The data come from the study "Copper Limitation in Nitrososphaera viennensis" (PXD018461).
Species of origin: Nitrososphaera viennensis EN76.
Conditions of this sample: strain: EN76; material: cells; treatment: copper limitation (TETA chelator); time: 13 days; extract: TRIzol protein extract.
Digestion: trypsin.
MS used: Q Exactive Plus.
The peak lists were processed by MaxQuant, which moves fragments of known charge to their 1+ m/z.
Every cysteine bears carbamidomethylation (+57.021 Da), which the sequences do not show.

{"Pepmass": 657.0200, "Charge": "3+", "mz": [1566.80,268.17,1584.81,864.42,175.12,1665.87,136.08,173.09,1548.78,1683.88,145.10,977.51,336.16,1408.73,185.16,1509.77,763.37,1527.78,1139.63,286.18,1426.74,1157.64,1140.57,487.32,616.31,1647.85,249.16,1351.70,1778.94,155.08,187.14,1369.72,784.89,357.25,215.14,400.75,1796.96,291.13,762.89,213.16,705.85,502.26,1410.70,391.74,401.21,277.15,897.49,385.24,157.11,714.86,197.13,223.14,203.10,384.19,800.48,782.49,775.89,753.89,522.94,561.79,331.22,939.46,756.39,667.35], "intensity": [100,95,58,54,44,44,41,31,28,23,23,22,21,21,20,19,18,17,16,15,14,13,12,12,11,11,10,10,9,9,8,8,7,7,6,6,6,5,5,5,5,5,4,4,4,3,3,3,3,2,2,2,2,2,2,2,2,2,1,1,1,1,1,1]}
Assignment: ATLVGTGPDLEDVVDRRR (secure)
Modified residues: none; Elemental formula: C82H141N27O29; Precursor error: -0.3 ppm; Intensity explained: 69%; Bond coverage: 11 of 17; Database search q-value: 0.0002; Species: Nitrososphaera viennensis; Measured neutral mass: 1968.038 Da; Residues whose order the peaks leave open: A1-T2, P8-D9, L10-D12, V13-D15
Fragment annotation: y14-18 (1566.80), b3-18 (268.17), y14 (1584.81), y1 (175.12), y15-18 (1665.87), b2 (173.09), y15 (1683.88), a2 (145.10), y12-18 (1408.73), internal LV-28 (185.16), y13-18 (1509.77), y13 (1527.78), y9-18 (1139.63), b3 (286.18), y12 (1426.74), y9 (1157.64), y3 (487.32), y11-18 (1351.70), y16-18 (1778.94), b2-18 (155.08), internal TL-28 (187.14), y11 (1369.72), a4 (357.25), internal TL (215.14), y6^2 (400.75), y16 (1796.96), internal LV (213.16), y6-18^2 (391.74), b4 (385.24), y1-18 (157.11), internal TL-18 (197.13), y6 (800.48), y2 (331.22)